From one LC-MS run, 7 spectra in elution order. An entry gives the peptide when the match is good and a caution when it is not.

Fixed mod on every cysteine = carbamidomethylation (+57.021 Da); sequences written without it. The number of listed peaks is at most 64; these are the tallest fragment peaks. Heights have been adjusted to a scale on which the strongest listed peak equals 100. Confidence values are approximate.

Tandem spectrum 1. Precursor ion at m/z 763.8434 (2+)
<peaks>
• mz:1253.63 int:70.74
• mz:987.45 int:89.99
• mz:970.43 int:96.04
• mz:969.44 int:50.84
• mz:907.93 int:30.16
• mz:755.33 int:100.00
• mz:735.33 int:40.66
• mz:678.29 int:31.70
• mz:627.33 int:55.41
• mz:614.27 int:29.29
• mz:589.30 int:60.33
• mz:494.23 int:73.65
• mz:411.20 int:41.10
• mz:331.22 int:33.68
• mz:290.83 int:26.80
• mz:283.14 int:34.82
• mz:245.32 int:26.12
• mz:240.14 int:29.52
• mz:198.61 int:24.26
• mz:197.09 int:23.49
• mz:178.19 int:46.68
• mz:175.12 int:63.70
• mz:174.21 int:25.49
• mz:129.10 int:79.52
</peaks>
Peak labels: y1 = 175.12; y2 = 331.22; y4 = 589.30; y8 = 987.45; y8++ = 494.23; y12++ = 735.33; b3 = 283.14; b4 = 411.20; y8-H2O = 969.44; y8-NH3 = 970.43; y11-NH3++ = 678.29; p-NH3++ = 755.33
Candidates: {"GPQQEPGEDEERR": "confident, 99%"}
Error: -2.3 ppm | Matched intensity: 61% | Specificity: one end was not made by the enzyme

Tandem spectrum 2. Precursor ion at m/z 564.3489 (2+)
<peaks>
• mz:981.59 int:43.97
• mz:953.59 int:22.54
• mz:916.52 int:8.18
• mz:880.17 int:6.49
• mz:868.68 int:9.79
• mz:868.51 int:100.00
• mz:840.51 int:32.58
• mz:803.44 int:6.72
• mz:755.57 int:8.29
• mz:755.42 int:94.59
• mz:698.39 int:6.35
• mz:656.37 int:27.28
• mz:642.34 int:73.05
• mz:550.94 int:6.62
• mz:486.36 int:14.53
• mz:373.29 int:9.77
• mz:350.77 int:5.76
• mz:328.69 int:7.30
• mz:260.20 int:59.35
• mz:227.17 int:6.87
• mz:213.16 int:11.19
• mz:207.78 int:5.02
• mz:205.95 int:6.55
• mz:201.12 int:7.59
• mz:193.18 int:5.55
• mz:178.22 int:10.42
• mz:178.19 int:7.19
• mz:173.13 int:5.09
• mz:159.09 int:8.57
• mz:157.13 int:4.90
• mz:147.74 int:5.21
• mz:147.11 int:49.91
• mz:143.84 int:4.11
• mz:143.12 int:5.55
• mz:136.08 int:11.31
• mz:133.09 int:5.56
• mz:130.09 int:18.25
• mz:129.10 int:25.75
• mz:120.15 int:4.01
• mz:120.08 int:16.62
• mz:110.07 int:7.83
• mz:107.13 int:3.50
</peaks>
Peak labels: y1 = 147.11; y2 = 260.20; y3 = 373.29; y4 = 486.36; b5 = 642.34; b6 = 755.42; b7 = 868.51; b8 = 981.59; y1-H2O = 129.10; y1-NH3 = 130.09; y8-H2O = 953.59; a7 = 840.51; LI internal = 227.17; imm(W) = 159.09
Candidates: {"RAIWDLILK": "possible, 60%", "RGIWELLLK": "unlikely, 15%"}
More than one peptide fits the precursor and some of the fragments.

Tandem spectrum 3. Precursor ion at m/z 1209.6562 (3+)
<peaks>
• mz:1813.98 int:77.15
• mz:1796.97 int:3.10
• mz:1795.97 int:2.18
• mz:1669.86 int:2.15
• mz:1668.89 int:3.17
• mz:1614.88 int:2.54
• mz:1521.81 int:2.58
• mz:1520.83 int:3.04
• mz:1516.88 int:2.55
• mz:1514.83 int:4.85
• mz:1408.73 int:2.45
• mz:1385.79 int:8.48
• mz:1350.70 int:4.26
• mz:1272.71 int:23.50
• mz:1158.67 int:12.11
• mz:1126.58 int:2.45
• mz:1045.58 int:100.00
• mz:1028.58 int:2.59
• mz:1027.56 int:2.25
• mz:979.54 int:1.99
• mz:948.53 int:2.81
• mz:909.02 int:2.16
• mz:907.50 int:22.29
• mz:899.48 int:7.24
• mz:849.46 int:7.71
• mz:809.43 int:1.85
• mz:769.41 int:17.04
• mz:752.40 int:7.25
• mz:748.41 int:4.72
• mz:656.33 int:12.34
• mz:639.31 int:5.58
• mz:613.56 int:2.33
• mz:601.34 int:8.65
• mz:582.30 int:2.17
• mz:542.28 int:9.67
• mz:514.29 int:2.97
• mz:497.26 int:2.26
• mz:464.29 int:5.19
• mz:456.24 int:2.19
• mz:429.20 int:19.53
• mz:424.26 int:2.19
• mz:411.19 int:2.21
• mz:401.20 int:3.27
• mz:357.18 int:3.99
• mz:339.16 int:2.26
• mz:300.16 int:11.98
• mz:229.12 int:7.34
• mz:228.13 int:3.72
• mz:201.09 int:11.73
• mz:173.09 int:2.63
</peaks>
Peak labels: y4 = 464.29; y5 = 601.34; y6 = 748.41; y10 = 1126.58; y18++ = 1028.58; b2 = 229.12; b9 = 899.48; b11++ = 582.30; y22-H2O++ = 1272.71
Candidates: {"DLGDKGLISYTEYLFLLTILTKPHSGFHVAFK via the M+3 peak": "probable, 90%"}
Matched intensity: 14%

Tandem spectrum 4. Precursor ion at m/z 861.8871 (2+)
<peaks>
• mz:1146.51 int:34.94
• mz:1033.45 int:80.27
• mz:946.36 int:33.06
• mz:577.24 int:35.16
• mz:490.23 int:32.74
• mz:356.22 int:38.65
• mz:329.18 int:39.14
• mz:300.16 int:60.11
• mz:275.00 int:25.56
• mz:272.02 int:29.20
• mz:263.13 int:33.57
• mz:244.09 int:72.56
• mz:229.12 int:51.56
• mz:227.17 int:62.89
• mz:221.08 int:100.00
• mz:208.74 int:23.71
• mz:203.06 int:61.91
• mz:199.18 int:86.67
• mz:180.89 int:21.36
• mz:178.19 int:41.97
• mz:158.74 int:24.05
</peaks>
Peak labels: y2 = 221.08; y6 = 577.24; b2 = 227.17; b3 = 356.22; b9 = 1033.45; b10 = 1146.51; y2-H2O = 203.06; a2 = 199.18; LD internal = 229.12; GDA internal = 244.09; DAL internal = 300.16; DFNL internal = 490.23
Candidates: {"LLEDGEDFNLGDALDS": "probable, 90%"}
Error: -2.1 ppm | Matched intensity: 73% | Specificity: one end was not made by the enzyme

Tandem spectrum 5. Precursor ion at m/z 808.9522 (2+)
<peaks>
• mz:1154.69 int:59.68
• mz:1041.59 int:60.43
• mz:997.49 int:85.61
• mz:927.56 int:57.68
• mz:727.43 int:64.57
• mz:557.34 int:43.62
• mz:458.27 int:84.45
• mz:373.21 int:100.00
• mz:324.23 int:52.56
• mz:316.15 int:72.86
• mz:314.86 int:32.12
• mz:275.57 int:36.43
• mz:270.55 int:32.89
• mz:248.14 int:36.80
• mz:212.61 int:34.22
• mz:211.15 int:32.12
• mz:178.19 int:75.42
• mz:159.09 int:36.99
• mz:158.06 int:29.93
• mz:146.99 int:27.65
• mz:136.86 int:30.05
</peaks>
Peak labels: y4 = 458.27; y5 = 557.34; y9 = 927.56; y10 = 1041.59; y11 = 1154.69; b3 = 316.15
Candidates: {"SDLFINSIGIVPSVR": "probable, 90%"}
Error: -2.2 ppm | Matched intensity: 35% | Specificity: one end was not made by the enzyme

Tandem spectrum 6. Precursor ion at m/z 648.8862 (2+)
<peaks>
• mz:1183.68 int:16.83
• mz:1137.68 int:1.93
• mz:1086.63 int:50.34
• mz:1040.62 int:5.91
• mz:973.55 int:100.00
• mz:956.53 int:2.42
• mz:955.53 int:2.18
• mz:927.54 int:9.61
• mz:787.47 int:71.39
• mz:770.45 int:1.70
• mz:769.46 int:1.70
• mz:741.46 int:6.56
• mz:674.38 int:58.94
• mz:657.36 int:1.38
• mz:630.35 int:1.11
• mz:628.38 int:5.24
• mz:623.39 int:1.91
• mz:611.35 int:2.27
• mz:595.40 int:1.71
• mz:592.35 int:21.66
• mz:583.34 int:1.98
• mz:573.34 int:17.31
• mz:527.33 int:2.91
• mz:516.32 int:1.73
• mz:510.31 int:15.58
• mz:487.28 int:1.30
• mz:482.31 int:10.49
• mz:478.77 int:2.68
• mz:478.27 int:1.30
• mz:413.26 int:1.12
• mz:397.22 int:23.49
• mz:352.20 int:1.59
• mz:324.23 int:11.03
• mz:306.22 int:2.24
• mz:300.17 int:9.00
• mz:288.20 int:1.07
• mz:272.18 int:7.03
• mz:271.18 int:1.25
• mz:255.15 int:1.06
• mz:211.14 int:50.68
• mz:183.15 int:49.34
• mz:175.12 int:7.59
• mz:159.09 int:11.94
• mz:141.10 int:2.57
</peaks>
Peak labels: y1 = 175.12; y2 = 288.20; y4 = 516.32; y5 = 573.34; y6 = 674.38; y7 = 787.47; y8 = 973.55; y8++ = 487.28; y9 = 1086.63; y10 = 1183.68; y10++ = 592.35; b2 = 211.14; b3 = 324.23; b4 = 510.31; b5 = 623.39; y2-NH3 = 271.18; y6-NH3 = 657.36; y7-H2O = 769.46; y7-NH3 = 770.45; y8-H2O = 955.53; y8-NH3 = 956.53; y8-H2O++ = 478.27; y8-NH3++ = 478.77; y10-H2O++ = 583.34; b3-H2O = 306.22; a2 = 183.15; a4 = 482.31; a5 = 595.40; LW-CO internal = 272.18; LW internal = 300.17; PLW internal = 397.22; LWL internal = 413.26; PLWLT internal = 611.35; imm(W) = 159.09
Candidates: {"IPLWLTGS[+27.9949]LLR": "probable, 90%"}
Error: -1.8 ppm | Matched intensity: 94%

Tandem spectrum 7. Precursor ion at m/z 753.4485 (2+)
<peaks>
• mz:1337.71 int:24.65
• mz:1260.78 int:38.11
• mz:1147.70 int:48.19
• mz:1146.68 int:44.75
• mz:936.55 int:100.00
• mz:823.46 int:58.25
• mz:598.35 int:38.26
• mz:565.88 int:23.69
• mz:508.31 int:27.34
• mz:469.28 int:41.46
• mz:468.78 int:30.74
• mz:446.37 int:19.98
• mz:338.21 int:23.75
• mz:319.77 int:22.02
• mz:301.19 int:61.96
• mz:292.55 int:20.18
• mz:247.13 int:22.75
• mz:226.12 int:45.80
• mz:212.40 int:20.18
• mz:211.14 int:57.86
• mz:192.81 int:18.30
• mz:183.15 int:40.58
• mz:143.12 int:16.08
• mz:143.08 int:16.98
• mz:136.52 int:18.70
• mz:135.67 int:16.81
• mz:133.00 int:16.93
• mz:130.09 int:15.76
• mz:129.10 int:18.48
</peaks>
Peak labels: y2 = 247.13; b7 = 823.46; b8 = 936.55; b8++ = 468.78; b10 = 1146.68
Candidates: {"LERPLVDLPLLLD": "likely, 80%"}

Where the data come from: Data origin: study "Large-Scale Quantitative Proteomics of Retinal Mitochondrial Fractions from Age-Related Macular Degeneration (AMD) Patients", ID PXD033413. The sample analysed here came from Homo sapiens. The sample: material: retinal pigment epithelium, organelle-enriched fraction; clinical group: early AMD (Minnesota Grading System stage 2). Proteins were subjected to digestion with trypsin. The instrument used was Orbitrap Fusion Lumos.